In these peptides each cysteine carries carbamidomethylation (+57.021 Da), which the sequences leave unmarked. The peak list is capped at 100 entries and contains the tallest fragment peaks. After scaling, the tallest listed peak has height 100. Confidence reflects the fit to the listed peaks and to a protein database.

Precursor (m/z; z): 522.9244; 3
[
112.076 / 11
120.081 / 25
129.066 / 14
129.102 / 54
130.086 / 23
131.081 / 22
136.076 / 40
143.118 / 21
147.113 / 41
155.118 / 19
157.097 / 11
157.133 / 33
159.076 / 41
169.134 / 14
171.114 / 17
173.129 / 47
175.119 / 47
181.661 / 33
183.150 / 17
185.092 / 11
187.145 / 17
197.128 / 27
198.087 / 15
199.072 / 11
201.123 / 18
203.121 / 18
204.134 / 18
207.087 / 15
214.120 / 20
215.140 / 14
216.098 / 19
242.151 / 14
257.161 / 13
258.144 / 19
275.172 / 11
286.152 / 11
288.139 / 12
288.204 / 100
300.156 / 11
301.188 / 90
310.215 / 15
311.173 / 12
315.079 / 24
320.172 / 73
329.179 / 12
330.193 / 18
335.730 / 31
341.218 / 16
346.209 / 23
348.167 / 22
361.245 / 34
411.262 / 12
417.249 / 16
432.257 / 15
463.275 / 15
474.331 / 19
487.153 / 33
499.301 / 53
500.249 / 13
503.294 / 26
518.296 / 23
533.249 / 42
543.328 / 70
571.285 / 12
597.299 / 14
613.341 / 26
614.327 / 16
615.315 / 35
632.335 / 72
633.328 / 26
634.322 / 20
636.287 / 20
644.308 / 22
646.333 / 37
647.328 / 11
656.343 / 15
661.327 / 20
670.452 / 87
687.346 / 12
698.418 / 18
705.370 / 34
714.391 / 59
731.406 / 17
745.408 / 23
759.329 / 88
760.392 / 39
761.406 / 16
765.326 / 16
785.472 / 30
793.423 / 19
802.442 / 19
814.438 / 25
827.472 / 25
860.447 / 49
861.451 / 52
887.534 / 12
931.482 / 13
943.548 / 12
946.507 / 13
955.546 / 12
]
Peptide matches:
1) FCASGLEAVNTAAQK: secure, 99%
Modifications: only the fixed ones; Precursor error: +0.4 ppm; Intensity explained: 20%; Bonds covered: 9 of 14; Taxon: Mycobacterium tuberculosis; Measured neutral mass: 1565.751 Da; Order not fixed by the main ion series: F1-L6
Fragment ions:
| m/z | ion |
|---|---|
| 147.113 | y1 |
| 275.172 | y2 |
| 346.209 | y3 |
| 417.249 | y4 |
| 518.296 | y5 |
| 632.335 | y6 |
| 731.406 | y7 |
| 802.442 | y8 |
| 931.482 | y9 |
| 636.287 | b6 |
| 765.326 | b7 |
| 129.102 | y1-H2O |
| 130.086 | y1-NH3 |
| 257.161 | y2-H2O |
| 258.144 | y2-NH3 |
| 329.179 | y3-NH3 |
| 614.327 | y6-H2O |
| 615.315 | y6-NH3 |
| 714.391 | y7-NH3 |
| 120.081 | imm(F) |
Apparently also in the isolation window: TGTDPVITLK, 2+, precursor 522.80. Ions: b2 159.076, y3 361.245, y4 474.331, y6 670.452, y9 943.548

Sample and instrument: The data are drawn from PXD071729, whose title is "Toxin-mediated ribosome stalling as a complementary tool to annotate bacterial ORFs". The material is from Mycobacterium tuberculosis H37Rv. Enzymatic digestion was performed using trypsin. Acquisition was done on Orbitrap Eclipse.